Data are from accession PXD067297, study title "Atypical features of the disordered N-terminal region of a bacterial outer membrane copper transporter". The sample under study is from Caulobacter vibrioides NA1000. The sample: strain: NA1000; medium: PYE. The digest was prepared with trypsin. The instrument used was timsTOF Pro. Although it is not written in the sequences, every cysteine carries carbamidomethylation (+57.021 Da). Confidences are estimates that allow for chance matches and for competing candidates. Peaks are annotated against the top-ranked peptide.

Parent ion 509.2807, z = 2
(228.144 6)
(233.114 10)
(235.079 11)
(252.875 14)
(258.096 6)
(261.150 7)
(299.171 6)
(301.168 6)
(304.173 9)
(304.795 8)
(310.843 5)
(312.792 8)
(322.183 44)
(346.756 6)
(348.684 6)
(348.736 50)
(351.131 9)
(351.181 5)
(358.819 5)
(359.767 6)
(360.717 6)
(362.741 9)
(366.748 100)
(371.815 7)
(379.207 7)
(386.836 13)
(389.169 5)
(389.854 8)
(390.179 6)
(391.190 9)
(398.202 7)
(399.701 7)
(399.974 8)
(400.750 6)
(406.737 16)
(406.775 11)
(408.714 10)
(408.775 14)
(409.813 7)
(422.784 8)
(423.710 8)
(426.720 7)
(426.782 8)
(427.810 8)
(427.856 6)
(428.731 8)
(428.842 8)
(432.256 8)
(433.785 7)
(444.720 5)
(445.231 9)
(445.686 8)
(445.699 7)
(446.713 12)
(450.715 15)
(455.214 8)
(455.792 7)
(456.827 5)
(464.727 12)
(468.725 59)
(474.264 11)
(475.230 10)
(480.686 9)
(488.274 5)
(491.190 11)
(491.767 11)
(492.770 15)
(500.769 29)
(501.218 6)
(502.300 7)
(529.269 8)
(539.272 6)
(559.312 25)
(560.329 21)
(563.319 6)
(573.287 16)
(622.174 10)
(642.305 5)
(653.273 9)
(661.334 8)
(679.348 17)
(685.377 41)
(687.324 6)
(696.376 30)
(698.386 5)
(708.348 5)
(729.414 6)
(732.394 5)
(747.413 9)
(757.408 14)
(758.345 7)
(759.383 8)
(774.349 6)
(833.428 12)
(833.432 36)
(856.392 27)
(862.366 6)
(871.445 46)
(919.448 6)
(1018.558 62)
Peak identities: 261.150 (y2+ +NK), 502.300 (y5+ +GLA), 559.312 (y6+ +G), 696.376 (y7+ +H), 348.684 (y7++), 833.432 (y8+ +H), 322.183 (b3+ +ALH), 573.287 (b6+ +HGG), 757.408 (b8+ +LA), 379.207 (b8++), 871.445 (b9+ +N), 679.348 (y7-NH3+), 408.714 (y8-NH3++), 304.173 (b3-H2O+), 729.414 (a8+), 500.769 (precursor-NH3++), 299.171 (int(LAN)), 445.231 (int(LHHG))
Rank 1: ALHHGGLANK (99%)
Molecular formula: C44H72N16O12
Calculated monoisotopic mass: 1016.5516 Da
Intensity explained: 25%
Bonds covered: 7 of 9
Organism: Caulobacter vibrioides
Precursor neutral mass: 1016.547 Da
Residues whose order the peaks leave open: A1-L2, L7-A8